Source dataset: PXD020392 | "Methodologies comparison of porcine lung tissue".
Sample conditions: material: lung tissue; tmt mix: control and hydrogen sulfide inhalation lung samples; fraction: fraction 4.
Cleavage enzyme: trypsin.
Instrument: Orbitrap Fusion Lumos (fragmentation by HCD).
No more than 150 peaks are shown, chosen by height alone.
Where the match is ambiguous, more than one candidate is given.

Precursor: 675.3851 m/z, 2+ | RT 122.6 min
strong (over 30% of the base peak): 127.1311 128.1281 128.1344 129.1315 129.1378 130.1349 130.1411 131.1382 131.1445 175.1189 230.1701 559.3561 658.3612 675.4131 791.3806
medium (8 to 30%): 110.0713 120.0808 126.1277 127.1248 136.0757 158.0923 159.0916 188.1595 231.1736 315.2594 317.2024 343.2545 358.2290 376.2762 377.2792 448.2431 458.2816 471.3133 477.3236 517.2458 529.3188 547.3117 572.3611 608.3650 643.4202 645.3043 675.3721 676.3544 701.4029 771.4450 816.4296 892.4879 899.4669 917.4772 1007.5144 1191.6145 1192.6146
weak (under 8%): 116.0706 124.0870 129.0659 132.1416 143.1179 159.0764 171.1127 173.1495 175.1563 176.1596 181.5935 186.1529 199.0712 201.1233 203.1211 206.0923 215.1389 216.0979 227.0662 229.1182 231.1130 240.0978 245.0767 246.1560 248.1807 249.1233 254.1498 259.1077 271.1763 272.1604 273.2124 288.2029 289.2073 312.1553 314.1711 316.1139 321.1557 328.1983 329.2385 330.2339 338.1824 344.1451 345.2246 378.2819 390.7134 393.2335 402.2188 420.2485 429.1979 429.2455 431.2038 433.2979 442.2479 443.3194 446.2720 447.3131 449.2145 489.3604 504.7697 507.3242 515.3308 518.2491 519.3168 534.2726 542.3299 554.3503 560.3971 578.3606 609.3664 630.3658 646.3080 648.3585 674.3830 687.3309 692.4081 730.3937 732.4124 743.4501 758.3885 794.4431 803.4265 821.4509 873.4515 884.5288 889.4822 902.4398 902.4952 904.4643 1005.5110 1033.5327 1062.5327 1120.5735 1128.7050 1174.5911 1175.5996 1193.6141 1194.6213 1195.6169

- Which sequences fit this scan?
  (tmt)-LDAELIQYR (99%)

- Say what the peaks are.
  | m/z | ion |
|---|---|
| 175.1189 | y1 |
| 338.1824 | y2 |
| 692.4081 | y5 |
| 821.4509 | y6 |
| 892.4879 | y7 |
| 1007.5144 | y8 |
| 343.2545 | b1 |
| 458.2816 | b2 |
| 529.3188 | b3 |
| 658.3612 | b4 |
| 771.4450 | b5 |
| 884.5288 | b6 |
| 158.0923 | y1-NH3 |
| 321.1557 | y2-NH3 |
| 449.2145 | y3-NH3 |
| 315.2594 | a1 |
| 630.3658 | a4 |
| 743.4501 | a5 |
| 314.1711 | int(AEL) |
| 316.1139 | int(DAE) |
| 429.1979 | int(DAEL) |
| 136.0757 | immonium Y |
| 230.1701 | intact tag |
| 126.1277 | reporter |
| 127.1248 | reporter |
| 127.1311 | reporter |
| 128.1281 | reporter |
| 128.1344 | reporter |
| 129.1315 | reporter |
| 129.1378 | reporter |
| 130.1349 | reporter |
| 130.1411 | reporter |
| 131.1382 | reporter |
| 131.1445 | reporter |
| 132.1416 | reporter 13C |
| 231.1736 | intact tag 13C |
Likely co-fragmented peptide: (tmt)-SMVEDITGLR (2+, m/z 675.37): y2 288.2029, y3 345.2246, y4 446.2720, b2 448.2431, b3 547.3117, y5 559.3561, y6 674.3830, b4 676.3544, b5 791.3806, y7 803.4265, y8 902.4952, b6 904.4643, b7 1005.5110, y9 1033.5327, b8 1062.5327